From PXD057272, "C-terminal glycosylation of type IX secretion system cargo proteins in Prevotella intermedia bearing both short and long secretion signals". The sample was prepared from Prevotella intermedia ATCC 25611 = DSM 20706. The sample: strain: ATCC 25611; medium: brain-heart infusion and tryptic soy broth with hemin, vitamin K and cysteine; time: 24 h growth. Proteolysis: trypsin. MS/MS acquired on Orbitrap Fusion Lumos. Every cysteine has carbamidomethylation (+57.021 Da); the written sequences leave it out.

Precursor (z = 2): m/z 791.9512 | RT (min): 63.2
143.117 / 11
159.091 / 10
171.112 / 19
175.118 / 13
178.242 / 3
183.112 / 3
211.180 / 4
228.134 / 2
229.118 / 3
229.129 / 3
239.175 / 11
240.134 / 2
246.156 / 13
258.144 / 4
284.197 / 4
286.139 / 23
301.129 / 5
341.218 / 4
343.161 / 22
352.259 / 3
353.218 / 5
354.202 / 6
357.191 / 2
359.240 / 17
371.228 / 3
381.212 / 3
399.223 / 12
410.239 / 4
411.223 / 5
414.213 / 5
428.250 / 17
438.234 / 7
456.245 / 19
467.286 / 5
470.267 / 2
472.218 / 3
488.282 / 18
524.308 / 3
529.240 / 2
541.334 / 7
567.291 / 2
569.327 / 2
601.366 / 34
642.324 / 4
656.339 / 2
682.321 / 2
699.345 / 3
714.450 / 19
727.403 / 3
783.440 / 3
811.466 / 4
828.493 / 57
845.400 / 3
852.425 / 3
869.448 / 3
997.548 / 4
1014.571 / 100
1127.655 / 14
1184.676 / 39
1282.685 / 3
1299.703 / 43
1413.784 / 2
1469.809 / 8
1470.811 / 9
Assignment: IGIDGLWNILEIAR (secure, 99%)
PTMs: none | Monoisotopic mass: 1581.8879 Da | Share of listed intensity explained: 88% | Backbone bonds with an ion: 13 of 13 | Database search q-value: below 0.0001 | Observed mass: 1581.888 Da
Fragment matches: a2 (143.117); immonium W (159.091); b2 (171.112); y1 (175.118); internal-NI (228.134); internal-ID (229.118); y2-NH3 (229.129); y2 (246.156); b3 (284.197); internal-GID (286.139); internal-WN (301.129); internal-NIL (341.218); internal-GIDG (343.161); internal-GLW (357.191); y3 (359.240); a4 (371.228); b4-H2O (381.212); b4 (399.223); internal-LWN (414.213); a5 (428.250); b5-H2O (438.234); b5 (456.245); y4-H2O (470.267); internal-DGLW (472.218); y4 (488.282); a6 (541.334); b6 (569.327); y5 (601.366); y6 (714.450); parent-NH3++ (783.440); y7-NH3 (811.466); y7 (828.493); b8-NH3 (852.425); b8 (869.448); y8-NH3 (997.548); y8 (1014.571); y9 (1127.655); y10 (1184.676); y11-NH3 (1282.685); y11 (1299.703); y13 (1469.809); y13 isotope (1470.811)